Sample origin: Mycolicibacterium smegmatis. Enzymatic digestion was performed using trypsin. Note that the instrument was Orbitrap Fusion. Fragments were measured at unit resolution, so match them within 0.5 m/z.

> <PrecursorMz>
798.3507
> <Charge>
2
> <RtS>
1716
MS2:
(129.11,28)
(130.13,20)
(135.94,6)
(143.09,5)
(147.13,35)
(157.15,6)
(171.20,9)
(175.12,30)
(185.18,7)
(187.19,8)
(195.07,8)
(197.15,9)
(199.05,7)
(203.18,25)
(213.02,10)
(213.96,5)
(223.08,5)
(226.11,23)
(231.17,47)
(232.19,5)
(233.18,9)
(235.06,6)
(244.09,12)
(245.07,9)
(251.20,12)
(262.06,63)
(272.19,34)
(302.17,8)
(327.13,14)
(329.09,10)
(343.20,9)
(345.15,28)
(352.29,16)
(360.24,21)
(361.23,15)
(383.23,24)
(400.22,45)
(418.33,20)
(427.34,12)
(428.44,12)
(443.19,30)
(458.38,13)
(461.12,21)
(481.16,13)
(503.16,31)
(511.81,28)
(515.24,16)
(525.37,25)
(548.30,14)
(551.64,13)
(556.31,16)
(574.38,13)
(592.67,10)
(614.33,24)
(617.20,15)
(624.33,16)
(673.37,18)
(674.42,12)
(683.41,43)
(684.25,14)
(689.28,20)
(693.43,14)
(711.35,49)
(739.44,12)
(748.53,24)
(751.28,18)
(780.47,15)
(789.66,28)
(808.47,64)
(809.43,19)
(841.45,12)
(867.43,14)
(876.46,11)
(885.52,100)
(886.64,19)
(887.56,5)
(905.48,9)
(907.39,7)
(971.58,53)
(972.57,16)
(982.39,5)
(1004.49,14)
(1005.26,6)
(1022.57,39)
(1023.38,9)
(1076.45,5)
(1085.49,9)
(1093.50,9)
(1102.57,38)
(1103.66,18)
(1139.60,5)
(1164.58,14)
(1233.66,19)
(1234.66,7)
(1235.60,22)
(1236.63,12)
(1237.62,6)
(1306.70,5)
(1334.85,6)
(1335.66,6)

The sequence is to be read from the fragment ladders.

The 2+ precursor at m/z 798.3507 corresponds to a neutral mass of 1594.687 Da.

Reading the y ions from the C-terminus, with water plus a proton (19.018) as the start:
y2 272.19: +253.17 = maybe P + R; order not shown
y3 400.22: +128.03 = K/Q
y4 515.24: +115.02 = D
y5 614.33: +99.09 = V
y6 751.28: +136.95 = H
y7 808.47: +57.19 = G
y8 971.58: +163.11 = Y
y9 1102.57: +130.99 = M
y10 1233.66: +131.09 = M
Between the last y ion and the whole peptide (MH+): 362.03 = an open gap

b ladder (N-terminus first), start = proton (1.007):
b 262.06: +261.05 = maybe C(+57.02) + T, or F + N, or M(+15.99) + N; order not shown
b 982.39: +720.33 = an open gap

Given the precursor mass, the b ion at 262.06 and the y ion at 1233.66 break bonds that are 100.98 apart: T

Partial sequence: {261.05}TMMYGHVD(K/Q){253.17}.

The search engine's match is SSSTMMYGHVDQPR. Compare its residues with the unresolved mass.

The gap of 261.05 is SSS, calculated 261.096.
The gap of 253.17 is PR, calculated 253.154.
Calculated mass 1594.687 Da; observed 1594.687 Da.

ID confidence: 99%
Labelled peaks: {"135.94": "imm Y", "147.13": "a2", "175.12": "y1 or b2", "244.09": "b3-18", "262.06": "b3", "272.19": "y2", "345.15": "b4-18", "383.23": "y3-17", "400.22": "y3", "515.24": "y4", "614.33": "y5", "711.35": "y12^2+ or b13^2+", "751.28": "y6", "808.47": "y7", "809.43": "y7 iso1", "971.58": "y8", "972.57": "y8 iso1", "982.39": "b9", "1085.49": "y9-17", "1102.57": "y9", "1103.66": "y9 iso1", "1233.66": "y10", "1234.66": "y10 iso1"}